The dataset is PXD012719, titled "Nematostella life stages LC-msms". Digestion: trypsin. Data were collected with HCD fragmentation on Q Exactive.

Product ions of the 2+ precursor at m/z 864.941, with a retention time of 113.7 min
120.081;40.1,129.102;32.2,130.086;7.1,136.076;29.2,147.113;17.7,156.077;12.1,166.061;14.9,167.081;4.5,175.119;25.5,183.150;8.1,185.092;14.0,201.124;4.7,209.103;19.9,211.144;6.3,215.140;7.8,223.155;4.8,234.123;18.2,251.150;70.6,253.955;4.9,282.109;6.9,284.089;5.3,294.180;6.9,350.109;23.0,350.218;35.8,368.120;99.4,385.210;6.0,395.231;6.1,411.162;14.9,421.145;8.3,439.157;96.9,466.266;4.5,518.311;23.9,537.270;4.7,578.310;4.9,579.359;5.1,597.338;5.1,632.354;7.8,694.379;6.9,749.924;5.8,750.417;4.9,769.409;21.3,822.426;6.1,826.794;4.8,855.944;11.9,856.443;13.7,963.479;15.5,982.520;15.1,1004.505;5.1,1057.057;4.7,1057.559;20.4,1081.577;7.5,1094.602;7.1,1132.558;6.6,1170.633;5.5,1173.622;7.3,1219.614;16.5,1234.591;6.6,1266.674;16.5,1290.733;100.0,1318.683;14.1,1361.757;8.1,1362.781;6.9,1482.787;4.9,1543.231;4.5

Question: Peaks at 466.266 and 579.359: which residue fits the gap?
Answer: gap=113.093; residue=leucine or isoleucine (L/I); residue mass=113.084

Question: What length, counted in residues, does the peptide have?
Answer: Number of residues: 16.

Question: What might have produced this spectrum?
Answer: {"DDHAPVTVESVIATFK": "confident, 99%"}

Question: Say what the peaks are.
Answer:
120.081	imm(F)
129.102	y1-H2O
130.086	y1-NH3
147.113	y1
201.124	VT internal
209.103	HA internal
294.180	y2
350.109	b3-H2O
368.120	b3
395.231	y3
411.162	a4
421.145	b4-H2O
439.157	b4
466.266	y4
579.359	y5
597.338	y11²⁺
749.924	y14²⁺
855.944	precursor-H2O²⁺
856.443	precursor-NH3²⁺
1094.602	y10
1290.733	y12
1361.757	y13